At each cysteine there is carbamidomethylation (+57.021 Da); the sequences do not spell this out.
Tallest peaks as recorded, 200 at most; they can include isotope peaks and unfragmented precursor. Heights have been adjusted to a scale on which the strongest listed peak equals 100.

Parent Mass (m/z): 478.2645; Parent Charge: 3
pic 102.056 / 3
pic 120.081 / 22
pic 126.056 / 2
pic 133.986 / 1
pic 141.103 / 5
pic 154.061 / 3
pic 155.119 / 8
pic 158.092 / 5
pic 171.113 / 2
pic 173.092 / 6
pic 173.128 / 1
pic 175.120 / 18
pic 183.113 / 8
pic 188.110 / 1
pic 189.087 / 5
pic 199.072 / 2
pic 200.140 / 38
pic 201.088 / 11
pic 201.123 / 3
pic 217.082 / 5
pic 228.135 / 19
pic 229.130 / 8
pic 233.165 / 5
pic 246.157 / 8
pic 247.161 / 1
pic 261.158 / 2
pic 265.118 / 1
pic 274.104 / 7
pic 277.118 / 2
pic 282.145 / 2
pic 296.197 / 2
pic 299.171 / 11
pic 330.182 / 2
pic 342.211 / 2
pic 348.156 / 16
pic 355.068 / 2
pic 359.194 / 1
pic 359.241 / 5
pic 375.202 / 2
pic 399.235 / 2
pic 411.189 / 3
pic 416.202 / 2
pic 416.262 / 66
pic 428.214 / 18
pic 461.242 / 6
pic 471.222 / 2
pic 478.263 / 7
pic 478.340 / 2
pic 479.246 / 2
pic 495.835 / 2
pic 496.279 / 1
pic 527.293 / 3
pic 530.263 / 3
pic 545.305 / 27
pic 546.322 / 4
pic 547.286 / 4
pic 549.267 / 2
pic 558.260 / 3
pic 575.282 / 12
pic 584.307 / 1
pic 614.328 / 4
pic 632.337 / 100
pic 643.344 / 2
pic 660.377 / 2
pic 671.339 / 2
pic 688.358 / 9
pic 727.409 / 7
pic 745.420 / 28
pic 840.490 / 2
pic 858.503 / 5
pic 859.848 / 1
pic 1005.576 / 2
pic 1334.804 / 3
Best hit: NIAEFLLSEGLAR
Probability correct: 99%
Modifications: none
Precursor mass error: -0.4 ppm
Neutral mass: 1431.772 Da
Peak identities: 102.056 (immonium E); 120.081 (immonium F); 158.092 (y1-NH3); 171.113 (int. GL); 173.092 (int. AE-CO); 173.128 (int. LS-CO); 175.120 (y1); 183.113 (int. LS-H2O); 189.087 (int. SE-CO); 199.072 (int. SE-H2O); 200.140 (a2); 201.088 (int. AE); 201.123 (int. LS); 217.082 (int. SE); 228.135 (b2); 229.130 (y2-NH3); 233.165 (int. FL-CO); 246.157 (y2); 247.161 (y2+i); 261.158 (int. FL); 274.104 (int. SEG); 277.118 (int. EF); 282.145 (b3-NH3); 299.171 (b3); 342.211 (y3-NH3); 348.156 (int. AEF); 359.241 (y3); 399.235 (y4-NH3); 411.189 (b4-NH3); 416.262 (y4); 428.214 (b4); 461.242 (int. IAEF); 478.263 (precursor³⁺); 527.293 (y5-H2O); 545.305 (y5); 547.286 (a5); 558.260 (b5-NH3); 575.282 (b5); 614.328 (y6-H2O); 632.337 (y6); 671.339 (b6-NH3); 727.409 (y7-H2O); 745.420 (y7); 840.490 (y8-H2O); 858.503 (y8); 1005.576 (y9)

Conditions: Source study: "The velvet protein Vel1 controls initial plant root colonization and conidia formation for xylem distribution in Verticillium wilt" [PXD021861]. The sample was obtained from Verticillium dahliae JR2. The sample: strain: JR2; material: mycelium; medium: potato dextrose medium; time: 72 h growth; extract: GFP-Trap affinity pull-down. Proteins were proteolysed with trypsin. Measurements were performed with Q Exactive HF as the instrument. Note that fragments of known charge are reported as if singly charged.